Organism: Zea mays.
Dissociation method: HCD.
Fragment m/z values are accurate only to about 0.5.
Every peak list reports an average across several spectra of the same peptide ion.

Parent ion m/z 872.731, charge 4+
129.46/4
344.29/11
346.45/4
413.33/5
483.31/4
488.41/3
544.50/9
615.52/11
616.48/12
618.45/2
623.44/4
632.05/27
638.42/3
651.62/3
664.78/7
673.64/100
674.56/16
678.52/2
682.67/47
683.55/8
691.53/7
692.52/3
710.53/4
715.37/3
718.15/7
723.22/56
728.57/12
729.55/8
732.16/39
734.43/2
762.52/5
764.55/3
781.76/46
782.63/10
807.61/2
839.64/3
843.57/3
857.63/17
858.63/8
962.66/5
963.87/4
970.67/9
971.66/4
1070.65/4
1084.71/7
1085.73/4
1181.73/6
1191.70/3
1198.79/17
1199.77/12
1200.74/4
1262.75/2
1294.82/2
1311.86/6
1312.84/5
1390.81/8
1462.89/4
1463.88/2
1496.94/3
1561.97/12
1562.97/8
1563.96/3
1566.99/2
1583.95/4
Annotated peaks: 544.50 = y5; 615.52 = y6 +A; 728.57 = y7 +L; 857.63 = y8 +E; 970.67 = y9 +L; 1084.71 = y10 +N; 1198.79 = y11 +N; 1311.86 = y12 +L; 1496.94 = y14 +GQ; 1583.95 = y15 +S; 691.53 = b6; 346.45 = b6++; 762.52 = b7 +A; 962.66 = b9 +TV; 1191.70 = b11 +ND; 1262.75 = b12 +A; 632.05 = b12++; 682.67 = b13++ +T; 1462.89 = b14 +V; 732.16 = b14++; 1561.97 = b15 +V; 781.76 = b15++; 710.53 = y7-H2O; 839.64 = y8-H2O; 1181.73 = y11-NH3; 1294.82 = y12-NH3; 1566.99 = y15-NH3; 723.22 = b14-H2O++; 413.33 = a4; 673.64 = b13-H2O++ or b6-H2O; 692.52 = b6 13C; 858.63 = y8 13C; 971.66 = y9 13C; 1085.73 = y10 13C; 1199.77 = y11 13C; 1312.84 = y12 13C; 1562.97 = b15 13C
Candidates:
* RGQVLHATVNDATVVPFVSGQLNNLELAVNLAK - 99%
Modifications: none
Stretches of unproven order: R1-H6, T8-V9, N10-D11, P16-V18, G20-Q21, V29-K33